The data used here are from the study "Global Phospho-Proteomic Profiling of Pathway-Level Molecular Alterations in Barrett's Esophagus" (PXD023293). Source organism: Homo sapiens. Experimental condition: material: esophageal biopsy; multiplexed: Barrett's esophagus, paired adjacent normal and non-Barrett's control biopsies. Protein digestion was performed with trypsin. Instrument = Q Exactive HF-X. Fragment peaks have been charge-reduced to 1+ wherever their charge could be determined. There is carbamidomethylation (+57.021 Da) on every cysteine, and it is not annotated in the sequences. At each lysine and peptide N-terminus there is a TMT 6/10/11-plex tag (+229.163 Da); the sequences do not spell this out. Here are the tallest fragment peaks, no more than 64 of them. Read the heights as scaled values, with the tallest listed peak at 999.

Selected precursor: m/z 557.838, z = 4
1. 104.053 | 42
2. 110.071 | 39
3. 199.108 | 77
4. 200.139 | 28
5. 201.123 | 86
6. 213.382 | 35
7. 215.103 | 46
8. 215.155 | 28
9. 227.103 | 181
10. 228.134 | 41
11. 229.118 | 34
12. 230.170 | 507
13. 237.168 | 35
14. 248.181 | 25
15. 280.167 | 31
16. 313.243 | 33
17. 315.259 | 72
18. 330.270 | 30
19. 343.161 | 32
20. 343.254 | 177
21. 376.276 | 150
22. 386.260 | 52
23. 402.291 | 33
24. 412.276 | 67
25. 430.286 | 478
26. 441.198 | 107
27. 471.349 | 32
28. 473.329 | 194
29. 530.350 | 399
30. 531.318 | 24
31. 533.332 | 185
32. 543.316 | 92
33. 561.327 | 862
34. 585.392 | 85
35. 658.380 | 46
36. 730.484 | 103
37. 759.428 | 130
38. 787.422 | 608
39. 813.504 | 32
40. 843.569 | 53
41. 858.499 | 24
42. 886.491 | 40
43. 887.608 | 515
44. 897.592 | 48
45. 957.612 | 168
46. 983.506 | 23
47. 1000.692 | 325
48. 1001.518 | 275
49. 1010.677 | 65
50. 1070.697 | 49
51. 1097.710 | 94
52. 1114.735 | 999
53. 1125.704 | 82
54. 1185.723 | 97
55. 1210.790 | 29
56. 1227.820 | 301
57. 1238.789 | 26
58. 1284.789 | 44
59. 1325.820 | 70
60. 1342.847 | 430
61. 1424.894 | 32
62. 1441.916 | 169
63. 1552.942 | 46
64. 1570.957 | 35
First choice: ISMPEVDLNLKGPK
Estimated probability: 99%
Modifications: only the fixed ones | Share of listed intensity explained: 89% | Backbone bonds with an ion: 13 of 13 | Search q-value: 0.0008 | Neutral mass: 2227.323 Da
Annotation:
1. 104.053 | 42 [imm M]
2. 110.071 | 39 [?]
3. 199.108 | 77 [PE-CO internal]
4. 200.139 | 28 [LN-CO internal]
5. 201.123 | 86 [EV-CO internal]
6. 213.382 | 35 [?]
7. 215.103 | 46 [VD internal]
8. 215.155 | 28 [?]
9. 227.103 | 181 [PE internal]
10. 228.134 | 41 [LN internal]
11. 229.118 | 34 [EV internal]
12. 230.170 | 507 [intact tag]
13. 237.168 | 35 [y2++]
14. 248.181 | 25 [?]
15. 280.167 | 31 [?]
16. 313.243 | 33 [?]
17. 315.259 | 72 [a1]
18. 330.270 | 30 [?]
19. 343.161 | 32 [DLN internal]
20. 343.254 | 177 [b1]
21. 376.276 | 150 [y1]
22. 386.260 | 52 [?]
23. 402.291 | 33 [a2]
24. 412.276 | 67 [b2-H2O]
25. 430.286 | 478 [b2]
26. 441.198 | 107 [PEVD internal]
27. 471.349 | 32 [LK internal]
28. 473.329 | 194 [y2]
29. 530.350 | 399 [y3]
30. 531.318 | 24 [?]
31. 533.332 | 185 [a3]
32. 543.316 | 92 [b3-H2O]
33. 561.327 | 862 [b3]
34. 585.392 | 85 [NLK internal]
35. 658.380 | 46 [b4]
36. 730.484 | 103 [?]
37. 759.428 | 130 [a5]
38. 787.422 | 608 [b5]
39. 813.504 | 32 [?]
40. 843.569 | 53 [?]
41. 858.499 | 24 [a6]
42. 886.491 | 40 [b6]
43. 887.608 | 515 [y4]
44. 897.592 | 48 [?]
45. 957.612 | 168 [?]
46. 983.506 | 23 [b7-H2O]
47. 1000.692 | 325 [y5]
48. 1001.518 | 275 [b7]
49. 1010.677 | 65 [?]
50. 1070.697 | 49 [?]
51. 1097.710 | 94 [y6-NH3]
52. 1114.735 | 999 [y6]
53. 1125.704 | 82 [?]
54. 1185.723 | 97 [?]
55. 1210.790 | 29 [y7-NH3]
56. 1227.820 | 301 [y7]
57. 1238.789 | 26 [?]
58. 1284.789 | 44 [?]
59. 1325.820 | 70 [y8-NH3]
60. 1342.847 | 430 [y8]
61. 1424.894 | 32 [y9-NH3]
62. 1441.916 | 169 [y9]
63. 1552.942 | 46 [y10-H2O]
64. 1570.957 | 35 [y10]